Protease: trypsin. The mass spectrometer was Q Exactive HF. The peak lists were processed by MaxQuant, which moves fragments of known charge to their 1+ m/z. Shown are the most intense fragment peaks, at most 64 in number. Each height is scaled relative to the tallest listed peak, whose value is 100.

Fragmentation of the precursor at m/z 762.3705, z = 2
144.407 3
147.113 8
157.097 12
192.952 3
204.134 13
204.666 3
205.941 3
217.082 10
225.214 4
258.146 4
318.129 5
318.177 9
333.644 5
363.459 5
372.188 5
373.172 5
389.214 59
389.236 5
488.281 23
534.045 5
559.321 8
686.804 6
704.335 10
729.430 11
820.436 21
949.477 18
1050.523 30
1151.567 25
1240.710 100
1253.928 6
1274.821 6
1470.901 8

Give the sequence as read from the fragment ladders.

The 2+ precursor at m/z 762.3705 corresponds to a neutral mass of 1522.726 Da.

y ions in order from the C-terminus, measured from water plus a proton (19.018):
y1 147.113: +128.095 = K
y2 204.134: +57.021 = G
y3 318.177: +114.043 = N
y4 389.214: +71.037 = A
y5 488.281: +99.067 = V
y6 559.321: +71.040 = A
y8 820.436: +261.115 = perhaps F + N (order unknown)
y9 949.477: +129.041 = E
y10 1050.523: +101.046 = T
y11 1151.567: +101.044 = T
How far from the last y ion to MH+? 372.17 = a gap consistent with W + W

The b-ion series, read from the N-terminus, with a start of 1.007 (one proton):
b(n) 157.097: +156.090 = perhaps R, or G + V (order unknown)
b(n) 258.146: +101.049 = T
b(n) 373.172: +115.026 = D

So far the sequence reads [gap 156.090]TDTTE[gap 261.115]AVANGK, with masses in place of the unread parts.

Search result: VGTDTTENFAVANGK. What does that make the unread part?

156.090 Da is VG, whose residues add up to 156.090.
261.115 Da is NF, whose residues add up to 261.111.
Peptide mass: 1522.726 Da (calculated).

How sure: 99%
Peak assignments: [(147.113, "y1"), (157.097, "b2"), (204.134, "y2"), (217.082, "int(TD)"), (258.146, "b3"), (318.129, "int(TDT)"), (318.177, "y3"), (372.188, "y4-NH3"), (373.172, "b4"), (389.214, "y4"), (488.281, "y5"), (559.321, "y6"), (820.436, "y8"), (949.477, "y9"), (1050.523, "y10"), (1151.567, "y11")]